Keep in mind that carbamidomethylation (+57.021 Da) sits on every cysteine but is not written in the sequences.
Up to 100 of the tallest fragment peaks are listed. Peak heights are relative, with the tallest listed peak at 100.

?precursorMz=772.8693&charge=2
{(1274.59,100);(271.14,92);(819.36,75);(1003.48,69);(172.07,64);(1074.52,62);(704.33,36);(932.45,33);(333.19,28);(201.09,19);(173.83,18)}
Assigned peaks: y3 at 333.19, y7 at 704.33, y8 at 819.36, y10 at 1003.48, y11 at 1074.52, y13 at 1274.59, b2 at 172.07, b3 at 271.14, int. AE at 201.09
Sequence: NGVAEAAIDAANDASR [99%]
Modifications: none
Calculated mass: 1543.7227 Da
Mass error: +0.9 ppm
Share of listed intensity explained: 91%
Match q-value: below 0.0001
Neutral mass: 1543.724 Da
Order taken from the database: N1-G2, A4-E5, A7-I8, A10-D13, A14-R16

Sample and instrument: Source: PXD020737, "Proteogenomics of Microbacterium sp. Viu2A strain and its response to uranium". Sample origin: Microbacterium sp. Proteins separated briefly by SDS-PAGE, excised as polyacrylamide bands, trypsin-digested; peptides analysed by nanoLC-MS/MS on a Q Exactive HF with a 180-min gradient. Sample details: strain: Viu2A. Enzyme: trypsin. Measurements were performed with Q Exactive HF as the instrument.